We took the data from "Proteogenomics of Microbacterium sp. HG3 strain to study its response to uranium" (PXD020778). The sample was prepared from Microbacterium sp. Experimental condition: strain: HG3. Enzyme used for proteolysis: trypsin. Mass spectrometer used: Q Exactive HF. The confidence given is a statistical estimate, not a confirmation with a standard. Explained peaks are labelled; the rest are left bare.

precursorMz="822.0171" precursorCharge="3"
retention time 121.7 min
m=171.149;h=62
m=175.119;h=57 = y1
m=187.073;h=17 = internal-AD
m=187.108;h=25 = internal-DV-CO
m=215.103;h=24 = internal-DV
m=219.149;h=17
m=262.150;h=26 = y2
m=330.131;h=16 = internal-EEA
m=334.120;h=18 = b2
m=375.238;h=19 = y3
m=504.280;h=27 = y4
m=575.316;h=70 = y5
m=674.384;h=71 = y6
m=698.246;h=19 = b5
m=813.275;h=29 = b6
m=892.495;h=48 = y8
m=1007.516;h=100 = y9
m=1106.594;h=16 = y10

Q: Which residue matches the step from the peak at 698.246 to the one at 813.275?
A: A residue mass of 115.027, that of aspartate (D), matches the observed gap of 115.029.

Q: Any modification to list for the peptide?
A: Yes, this peptide carries oxidation on M2 and carbamidomethylation on C3.

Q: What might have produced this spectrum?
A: WM(ox)C(cam)GFDTEEADVDAFVAELSR (very high)

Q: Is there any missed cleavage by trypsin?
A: None present.

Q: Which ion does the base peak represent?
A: The signal at m/z 1007.516 is annotated y9: the last 9 residues (DAFVAELSR), charge 1+.

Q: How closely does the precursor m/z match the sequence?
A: With a calculated m/z of 822.0192, the error comes to -2.6 ppm.